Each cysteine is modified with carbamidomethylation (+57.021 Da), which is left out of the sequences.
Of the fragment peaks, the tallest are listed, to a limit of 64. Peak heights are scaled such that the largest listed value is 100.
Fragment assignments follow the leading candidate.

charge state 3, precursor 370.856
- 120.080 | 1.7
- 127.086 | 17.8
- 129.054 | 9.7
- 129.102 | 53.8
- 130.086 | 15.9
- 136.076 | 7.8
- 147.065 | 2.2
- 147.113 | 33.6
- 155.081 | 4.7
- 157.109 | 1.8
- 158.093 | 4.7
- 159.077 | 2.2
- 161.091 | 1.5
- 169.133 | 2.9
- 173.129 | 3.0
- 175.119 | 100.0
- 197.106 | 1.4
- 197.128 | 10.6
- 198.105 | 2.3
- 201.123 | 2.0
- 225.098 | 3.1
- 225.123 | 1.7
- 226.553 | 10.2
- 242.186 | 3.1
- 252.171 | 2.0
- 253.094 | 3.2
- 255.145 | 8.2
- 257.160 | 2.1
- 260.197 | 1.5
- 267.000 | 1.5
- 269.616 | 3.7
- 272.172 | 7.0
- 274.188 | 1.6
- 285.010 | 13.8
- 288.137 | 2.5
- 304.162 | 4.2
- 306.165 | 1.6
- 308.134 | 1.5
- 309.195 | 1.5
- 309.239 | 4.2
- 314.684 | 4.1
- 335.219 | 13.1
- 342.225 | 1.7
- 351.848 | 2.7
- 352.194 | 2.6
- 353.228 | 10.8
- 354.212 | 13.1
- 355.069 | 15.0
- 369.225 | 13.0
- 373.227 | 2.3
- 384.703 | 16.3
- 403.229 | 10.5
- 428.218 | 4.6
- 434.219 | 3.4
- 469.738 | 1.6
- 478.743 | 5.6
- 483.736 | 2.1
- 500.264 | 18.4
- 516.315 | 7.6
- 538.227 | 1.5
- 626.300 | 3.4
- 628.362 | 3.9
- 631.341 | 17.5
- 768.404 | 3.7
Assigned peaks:
y1	175.119
y2	304.162
y3	403.229
y4	516.315
y5	631.341
y6	768.404
y6 2+	384.703
y7 2+	428.218
y8 2+	478.743
y9 3+	351.848
b2	155.081
y1-H2O	157.109
y1-NH3	158.093
y8-H2O 2+	469.738
a2	127.086
int PTSHD	538.227
Likeliest peptide: GPTSHDIVER
Est. probability: 99%
Modified residues: none | Monoisotopic mass: 1109.5465 Da | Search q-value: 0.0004 | Protein match: tRNA pseudouridine synthase B (truB, H9UCV1) | Protein's organism: Fervidobacterium pennivorans | Order taken from the database: none

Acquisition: Organism(s): Fervidobacterium pennivorans DSM 9078. The proteins had been digested by trypsin. Tandem mass spectra were obtained on Orbitrap Exploris 480.